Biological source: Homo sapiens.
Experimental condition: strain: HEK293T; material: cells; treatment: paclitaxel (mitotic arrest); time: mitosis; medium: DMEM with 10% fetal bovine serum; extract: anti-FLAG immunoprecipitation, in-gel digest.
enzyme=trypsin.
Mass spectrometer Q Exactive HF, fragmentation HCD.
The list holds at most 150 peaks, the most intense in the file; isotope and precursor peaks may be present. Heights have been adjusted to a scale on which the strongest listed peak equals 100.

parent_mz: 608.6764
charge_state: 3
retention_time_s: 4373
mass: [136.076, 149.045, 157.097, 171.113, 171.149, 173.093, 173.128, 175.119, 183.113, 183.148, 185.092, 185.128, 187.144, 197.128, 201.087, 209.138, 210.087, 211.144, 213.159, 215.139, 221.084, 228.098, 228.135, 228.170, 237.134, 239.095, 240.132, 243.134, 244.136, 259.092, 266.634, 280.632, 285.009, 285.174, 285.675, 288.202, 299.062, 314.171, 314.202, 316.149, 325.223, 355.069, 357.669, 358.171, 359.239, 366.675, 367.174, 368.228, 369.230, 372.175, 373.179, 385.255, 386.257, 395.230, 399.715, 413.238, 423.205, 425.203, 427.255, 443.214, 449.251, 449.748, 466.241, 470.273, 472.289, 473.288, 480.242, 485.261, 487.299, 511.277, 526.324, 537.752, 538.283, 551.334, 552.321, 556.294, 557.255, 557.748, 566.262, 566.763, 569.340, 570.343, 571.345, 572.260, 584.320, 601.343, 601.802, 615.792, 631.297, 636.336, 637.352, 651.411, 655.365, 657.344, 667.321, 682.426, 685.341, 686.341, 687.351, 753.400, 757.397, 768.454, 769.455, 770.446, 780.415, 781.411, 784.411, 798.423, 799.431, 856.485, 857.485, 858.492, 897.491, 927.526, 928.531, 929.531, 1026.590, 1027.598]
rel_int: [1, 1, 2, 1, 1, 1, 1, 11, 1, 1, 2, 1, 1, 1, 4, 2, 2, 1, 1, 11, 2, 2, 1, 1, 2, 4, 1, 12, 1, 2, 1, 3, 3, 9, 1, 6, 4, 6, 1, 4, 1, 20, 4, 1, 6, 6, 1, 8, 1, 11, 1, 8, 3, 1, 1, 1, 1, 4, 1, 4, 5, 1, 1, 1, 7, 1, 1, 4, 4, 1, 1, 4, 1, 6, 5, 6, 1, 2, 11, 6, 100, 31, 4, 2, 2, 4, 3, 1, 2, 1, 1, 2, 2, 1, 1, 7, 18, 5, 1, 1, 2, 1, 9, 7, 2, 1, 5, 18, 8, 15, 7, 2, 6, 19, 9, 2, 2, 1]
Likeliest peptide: LEEIAELVASSLPSPLR (prob. 99%)
Elemental formula: C81H138N20O27; Precursor mass error: +1.8 ppm; Intensity explained: 71%; Backbone bonds with an ion: 15 of 16; Protein match: Serine/threonine-protein phosphatase 4 regulatory subunit 3A (PPP4R3A, Q6IN85); Taxon: Homo sapiens; Order not shown by the fragments: L1-E2
Identified fragments: y1 175.119, y2 288.202, y3 385.255, y4 472.289, y5 569.340, y5^2 285.174, y6 682.426, y7 769.455, y8 856.485, y9 927.526, y10 1026.590, b2 243.134, b3 372.175, b4 485.261, b5 556.294, b6 685.341, b7 798.423, b8 897.491, y3-NH3 368.228, y4-NH3^2 228.135, y5-H2O 551.334, b5-H2O 538.283, b7-H2O 780.415, a2 215.139, a6 657.344, PS-CO internal 157.097, VA internal 171.113, AE-CO internal 173.093, LP-CO internal 183.148, PS internal 185.092, IA internal 185.128, AE internal 201.087, LP internal 211.144, LV internal 213.159, EE internal 259.092, EIA internal 314.171, LPSP internal 395.230, AELV internal 413.238, IAEL internal 427.255, EEIA internal 443.214, b2 iso1 244.136, y5^2 iso1 285.675, y3-NH3 iso1 369.230, b3 iso1 373.179, y3 iso1 386.257, y4 iso1 473.288, y5 iso1 570.343, y5 iso2 571.345, b6 iso1 686.341, b7-H2O iso1 781.411, b7 iso1 799.431, y8 iso1 857.485, y8 iso2 858.492, y9 iso1 928.531, y9 iso2 929.531, y10 iso1 1027.598